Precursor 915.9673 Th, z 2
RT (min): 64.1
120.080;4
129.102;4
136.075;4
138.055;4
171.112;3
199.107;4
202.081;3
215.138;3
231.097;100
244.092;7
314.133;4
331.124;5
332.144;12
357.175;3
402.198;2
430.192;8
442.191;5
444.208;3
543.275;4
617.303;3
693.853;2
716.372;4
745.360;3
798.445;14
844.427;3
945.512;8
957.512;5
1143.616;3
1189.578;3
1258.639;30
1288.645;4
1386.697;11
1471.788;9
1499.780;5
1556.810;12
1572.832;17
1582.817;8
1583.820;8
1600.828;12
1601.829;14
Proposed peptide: VSNEIVRFPTDQLTPD
Posterior probability: 0.99
Competing matches: none in contention
Mods: none
Formula: C80H127N21O28
Monoisotopic mass: 1829.9159 Da
Precursor mass error: +2.2 ppm
Explained intensity: 88%
Bonds covered: 10 of 15
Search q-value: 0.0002
Protein's organism: Homo sapiens
Measured neutral mass: 1829.920 Da
Residues whose order the peaks leave open: V1-E4, P9-T10, P15-D16
Peak annotations: 231.097 -> y2, 332.144 -> y3, 1189.578 -> y10, 1288.645 -> y11, 430.192 -> b4, 543.275 -> b5, 798.445 -> b7, 945.512 -> b8, 1143.616 -> b10, 1258.639 -> b11, 1386.697 -> b12, 693.853 -> b12++, 1499.780 -> b13, 1600.828 -> b14, 314.133 -> y3-H2O, 1582.817 -> b14-H2O, 402.198 -> a4, 1471.788 -> a13, 1572.832 -> a14, 171.112 -> int(PT-CO), 199.107 -> int(PT), 202.081 -> int(SN), 215.138 -> int(LT), 244.092 -> int(NE), 331.124 -> int(SNE), 357.175 -> int(NEI), 442.191 -> int(PTDQ), 444.208 -> int(SNEI), 120.080 -> F immonium, 1583.820 -> b14-H2O isotope, 1601.829 -> b14 isotope

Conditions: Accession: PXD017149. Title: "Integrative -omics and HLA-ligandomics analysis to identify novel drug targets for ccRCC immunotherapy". Organism of origin: Homo sapiens. Recorded for this sample: material: tumor tissue; clinical group: clear cell renal cell carcinoma; extract: HLA class II peptides (Tü39 and L243 immunoprecipitation). Sample preparation did not include digestion with a protease. Measured on LTQ Orbitrap (HCD).